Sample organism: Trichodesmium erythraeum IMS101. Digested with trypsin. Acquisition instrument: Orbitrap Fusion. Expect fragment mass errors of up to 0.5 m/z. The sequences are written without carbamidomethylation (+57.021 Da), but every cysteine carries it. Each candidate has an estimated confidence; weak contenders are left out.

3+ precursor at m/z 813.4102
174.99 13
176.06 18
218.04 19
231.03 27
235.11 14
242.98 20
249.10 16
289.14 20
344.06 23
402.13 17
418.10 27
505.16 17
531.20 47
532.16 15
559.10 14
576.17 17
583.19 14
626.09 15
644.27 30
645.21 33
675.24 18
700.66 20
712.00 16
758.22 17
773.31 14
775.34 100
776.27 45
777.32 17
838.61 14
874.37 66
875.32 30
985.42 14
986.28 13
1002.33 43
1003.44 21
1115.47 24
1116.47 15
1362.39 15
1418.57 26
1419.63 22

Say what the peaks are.
y1 +R at 174.99 | y3 +NE at 418.10 | y4 +L at 531.20 | y5 +L at 644.27 | y6 +M at 775.34 | y7 +V at 874.37 | y8 +Q at 1002.33 | y9 +L at 1115.47 | b4 at 505.16 | b5 +A at 576.17 | b6 +V at 675.24 | y6-NH3 at 758.22 | y8-NH3 at 985.42 | b5-NH3 at 559.10 | b13-H2O at 1418.57 | a2 at 235.11 | y4 M+1 at 532.16 | y6 M+1 at 776.27 | y7 M+1 at 875.32 | y8 M+1 at 1003.44 | y9 M+1 at 1116.47 | b13-H2O M+1 at 1419.63

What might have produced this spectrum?
VYNQAVSSINSCLQVMLLNER (firm, 99%)

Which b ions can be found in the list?
b4, b5 and b6.